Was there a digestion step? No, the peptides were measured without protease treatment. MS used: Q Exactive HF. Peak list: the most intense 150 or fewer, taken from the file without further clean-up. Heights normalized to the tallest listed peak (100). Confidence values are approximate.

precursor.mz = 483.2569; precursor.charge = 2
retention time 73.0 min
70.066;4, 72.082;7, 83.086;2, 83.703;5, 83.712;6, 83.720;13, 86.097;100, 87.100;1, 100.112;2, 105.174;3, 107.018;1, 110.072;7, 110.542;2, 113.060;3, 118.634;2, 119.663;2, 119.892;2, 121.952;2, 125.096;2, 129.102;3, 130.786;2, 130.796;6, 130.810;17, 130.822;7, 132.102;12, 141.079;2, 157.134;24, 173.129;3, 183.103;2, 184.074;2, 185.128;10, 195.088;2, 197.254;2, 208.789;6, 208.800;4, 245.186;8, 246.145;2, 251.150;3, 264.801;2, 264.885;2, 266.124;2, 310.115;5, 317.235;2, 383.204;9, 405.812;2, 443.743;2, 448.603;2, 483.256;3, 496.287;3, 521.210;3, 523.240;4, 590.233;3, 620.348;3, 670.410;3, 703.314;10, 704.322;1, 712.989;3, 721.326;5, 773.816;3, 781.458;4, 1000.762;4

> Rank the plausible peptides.
  GHDPNLSLL | very likely, 90%
  HGDSPNLLI | long shot, 10%
The fragments do not clearly separate these candidates.

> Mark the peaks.
132.102: y1
245.186: y2
195.088: b2
310.115: b3
521.210: b5
721.326: b7
703.314: b7-18
483.256: precursor(2+)
70.066: P immonium
86.097: L/I immonium
110.072: H immonium
87.100: L/I immonium isotope
704.322: b7-18 isotope

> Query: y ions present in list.
y1 and y2.

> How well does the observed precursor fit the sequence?
The error is +1.5 ppm, given a calculated m/z of 483.2562.